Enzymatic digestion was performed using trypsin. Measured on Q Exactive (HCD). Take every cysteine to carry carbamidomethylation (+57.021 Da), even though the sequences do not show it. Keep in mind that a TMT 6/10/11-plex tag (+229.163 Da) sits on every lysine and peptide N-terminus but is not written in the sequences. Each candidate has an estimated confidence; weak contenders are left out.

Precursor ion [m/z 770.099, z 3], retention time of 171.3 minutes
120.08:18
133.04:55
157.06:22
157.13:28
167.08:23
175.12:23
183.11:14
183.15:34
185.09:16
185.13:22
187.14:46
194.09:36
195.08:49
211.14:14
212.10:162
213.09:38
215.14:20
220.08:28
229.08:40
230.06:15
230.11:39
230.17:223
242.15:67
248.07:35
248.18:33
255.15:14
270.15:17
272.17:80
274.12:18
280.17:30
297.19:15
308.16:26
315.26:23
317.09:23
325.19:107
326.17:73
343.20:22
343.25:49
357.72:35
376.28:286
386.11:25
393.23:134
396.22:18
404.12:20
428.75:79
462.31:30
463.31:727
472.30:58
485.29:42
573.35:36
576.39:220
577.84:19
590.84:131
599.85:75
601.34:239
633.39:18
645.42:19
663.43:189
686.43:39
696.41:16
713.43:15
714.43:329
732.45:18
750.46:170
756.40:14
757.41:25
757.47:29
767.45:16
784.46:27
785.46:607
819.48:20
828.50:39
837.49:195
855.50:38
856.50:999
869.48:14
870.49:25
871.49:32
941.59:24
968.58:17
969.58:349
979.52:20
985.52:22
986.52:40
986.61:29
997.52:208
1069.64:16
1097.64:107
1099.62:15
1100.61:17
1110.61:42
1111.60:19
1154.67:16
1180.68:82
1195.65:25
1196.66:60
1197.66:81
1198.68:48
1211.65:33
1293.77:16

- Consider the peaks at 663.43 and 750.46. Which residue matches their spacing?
  A gap of 87.03 fits serine (S), residue mass 87.03.

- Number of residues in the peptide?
  17 residues.

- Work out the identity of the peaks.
  376.28 is y1, 463.31 is y2, 576.39 is y3, 663.43 is y4, 750.46 is y5, 837.49 is y6, 997.52 is y7, 1110.61 is y8, 1211.65 is y9, 343.25 is b1, 472.30 is b2, 601.34 is b3, 714.43 is b4, 785.46 is b5, 856.50 is b6, 969.58 is b7, 1097.64 is b8, 645.42 is y4-H2O, 732.45 is y5-H2O, 819.48 is y6-H2O, 979.52 is y7-H2O, 696.41 is b4-H2O, 767.45 is b5-H2O, 1180.68 is b9-H2O, 1293.77 is b10-H2O, 315.26 is a1, 573.35 is a3, 686.43 is a4, 757.47 is a5, 828.50 is a6, 941.59 is a7, 1069.64 is a8, 157.13 is internal LA-CO, 185.13 is internal LA, 187.14 is internal TL-CO, 212.10 is internal QT-H2O, 215.14 is internal TL, 220.08 is internal CS-CO, 230.06 is internal CS-H2O, 230.11 is internal QT, 242.15 is internal LQ, 248.07 is internal CS, 274.12 is internal LC, 325.19 is internal LQT-H2O, 343.20 is internal LQT, 133.04 is imm(C(cam)), 230.17 is intact tag

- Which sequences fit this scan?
  LEELAALQTLCSSSISK
Confidence in the match: confident

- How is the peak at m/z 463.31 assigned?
  m/z 463.31 is identified as y2, representing the last 2 residues (SK), charge 1+.